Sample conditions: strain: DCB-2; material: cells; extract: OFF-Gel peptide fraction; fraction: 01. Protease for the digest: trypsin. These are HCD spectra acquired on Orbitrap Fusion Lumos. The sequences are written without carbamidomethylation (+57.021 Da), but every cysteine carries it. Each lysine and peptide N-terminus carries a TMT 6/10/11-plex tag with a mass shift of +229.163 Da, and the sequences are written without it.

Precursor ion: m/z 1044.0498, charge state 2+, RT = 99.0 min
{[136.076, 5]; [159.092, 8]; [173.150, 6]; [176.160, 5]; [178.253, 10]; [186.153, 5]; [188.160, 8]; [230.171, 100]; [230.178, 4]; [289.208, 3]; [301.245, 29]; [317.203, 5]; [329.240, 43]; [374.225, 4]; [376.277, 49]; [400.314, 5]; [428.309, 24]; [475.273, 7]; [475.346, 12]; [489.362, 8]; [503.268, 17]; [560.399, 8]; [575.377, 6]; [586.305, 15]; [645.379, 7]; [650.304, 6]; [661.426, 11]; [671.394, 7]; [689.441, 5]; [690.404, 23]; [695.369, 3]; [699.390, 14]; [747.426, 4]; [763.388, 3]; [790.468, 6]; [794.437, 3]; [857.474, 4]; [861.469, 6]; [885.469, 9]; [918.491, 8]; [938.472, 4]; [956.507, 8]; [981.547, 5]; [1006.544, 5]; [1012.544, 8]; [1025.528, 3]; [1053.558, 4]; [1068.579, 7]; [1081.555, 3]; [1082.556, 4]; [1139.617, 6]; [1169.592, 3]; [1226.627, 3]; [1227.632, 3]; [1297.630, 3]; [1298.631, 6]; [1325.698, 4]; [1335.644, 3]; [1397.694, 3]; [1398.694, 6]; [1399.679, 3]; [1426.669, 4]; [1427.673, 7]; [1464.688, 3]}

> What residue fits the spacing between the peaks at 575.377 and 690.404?
The peaks are 115.027 apart, matching aspartate (D) with residue mass 115.027.

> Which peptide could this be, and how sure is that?
VVFDGNGYSEEWVK (confident)

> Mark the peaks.
136.076: imm(Y), 159.092: imm(W), 230.171: tag ion, 301.245: a1, 329.240: b1, 376.277: y1, 400.314: a2, 428.309: b2, 475.346: y2, 575.377: b3, 661.426: y3, 690.404: b4, 747.426: b5, 790.468: y4, 861.469: b6, 918.491: b7, 1006.544: y6, 1053.558: a8, 1081.555: b8, 1082.556: b8 isotope, 1226.627: y8, 1227.632: y8 isotope, 1297.630: b10, 1397.694: y10, 1426.669: b11